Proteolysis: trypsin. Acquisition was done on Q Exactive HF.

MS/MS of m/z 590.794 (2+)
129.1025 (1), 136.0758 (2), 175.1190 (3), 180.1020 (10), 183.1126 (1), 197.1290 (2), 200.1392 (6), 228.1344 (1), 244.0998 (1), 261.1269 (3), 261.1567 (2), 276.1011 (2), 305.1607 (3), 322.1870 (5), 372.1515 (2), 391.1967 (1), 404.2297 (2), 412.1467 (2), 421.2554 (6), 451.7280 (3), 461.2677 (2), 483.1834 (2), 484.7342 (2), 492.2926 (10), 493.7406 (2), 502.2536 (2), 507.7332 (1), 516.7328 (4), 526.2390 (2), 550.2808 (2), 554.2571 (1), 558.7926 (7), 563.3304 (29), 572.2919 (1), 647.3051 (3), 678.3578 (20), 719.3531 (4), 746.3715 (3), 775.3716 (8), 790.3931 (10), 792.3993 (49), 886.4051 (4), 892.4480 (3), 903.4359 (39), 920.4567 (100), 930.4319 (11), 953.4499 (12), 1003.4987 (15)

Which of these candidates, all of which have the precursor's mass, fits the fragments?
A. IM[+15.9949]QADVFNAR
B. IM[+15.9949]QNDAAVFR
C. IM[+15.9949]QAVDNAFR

Answer B: IM[+15.9949]QNDAAVFR. Matched b and y ions by option: 4 for A, 9 for B and 5 for C.

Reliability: 99%
Ion assignments: y1 at 175.1190, y2 at 322.1870, y3 at 421.2554, y4 at 492.2926, y5 at 563.3304, y6 at 678.3578, y7 at 792.3993, y8 at 920.4567, b2 at 261.1269, y2-NH3 at 305.1607, y3-NH3 at 404.2297, y7-NH3 at 775.3716, y8-NH3 at 903.4359, y8-H2O++ at 451.7280, y9-CH4SO at 1003.4987, b2-CH4SO at 197.1290, b5-CH4SO at 554.2571, precursor-CH4SO++ at 558.7926, internal-M[+15.9949]Q at 276.1011, internal-NDAA at 372.1515